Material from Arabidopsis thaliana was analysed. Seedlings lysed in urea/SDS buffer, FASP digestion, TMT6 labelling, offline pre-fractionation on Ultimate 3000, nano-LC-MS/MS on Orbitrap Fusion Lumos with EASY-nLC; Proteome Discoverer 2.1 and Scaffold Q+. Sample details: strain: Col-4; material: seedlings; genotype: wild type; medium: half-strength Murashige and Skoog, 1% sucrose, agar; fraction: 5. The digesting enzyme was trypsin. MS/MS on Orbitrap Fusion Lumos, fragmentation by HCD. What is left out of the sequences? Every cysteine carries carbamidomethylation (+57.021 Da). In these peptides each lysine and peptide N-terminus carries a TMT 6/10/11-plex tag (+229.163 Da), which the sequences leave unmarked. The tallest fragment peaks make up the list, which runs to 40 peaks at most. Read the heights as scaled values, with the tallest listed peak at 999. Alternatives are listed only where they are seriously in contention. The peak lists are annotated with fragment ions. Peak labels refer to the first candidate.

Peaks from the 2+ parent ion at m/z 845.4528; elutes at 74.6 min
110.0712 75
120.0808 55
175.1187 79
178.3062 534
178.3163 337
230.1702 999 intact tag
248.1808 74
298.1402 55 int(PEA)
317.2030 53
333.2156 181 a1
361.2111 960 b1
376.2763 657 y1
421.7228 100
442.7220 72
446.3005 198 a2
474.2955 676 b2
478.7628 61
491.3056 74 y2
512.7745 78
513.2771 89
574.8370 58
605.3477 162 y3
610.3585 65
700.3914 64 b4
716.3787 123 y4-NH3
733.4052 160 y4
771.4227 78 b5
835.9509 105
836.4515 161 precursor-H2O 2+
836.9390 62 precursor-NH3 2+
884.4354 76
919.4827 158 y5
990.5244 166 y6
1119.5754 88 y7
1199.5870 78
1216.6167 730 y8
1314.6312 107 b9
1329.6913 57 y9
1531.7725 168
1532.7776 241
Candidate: MIPEAWQNDK (prob. 99%)
Modifications: only the fixed ones
Molecular formula: C70[13C]8H122N16[15N]2O21S
Calculated monoisotopic mass: 1688.8962 Da
Precursor error: -3.0 ppm
Intensity explained: 71%
Peptide ends: one end was not made by the enzyme
Residues the ladder does not order: none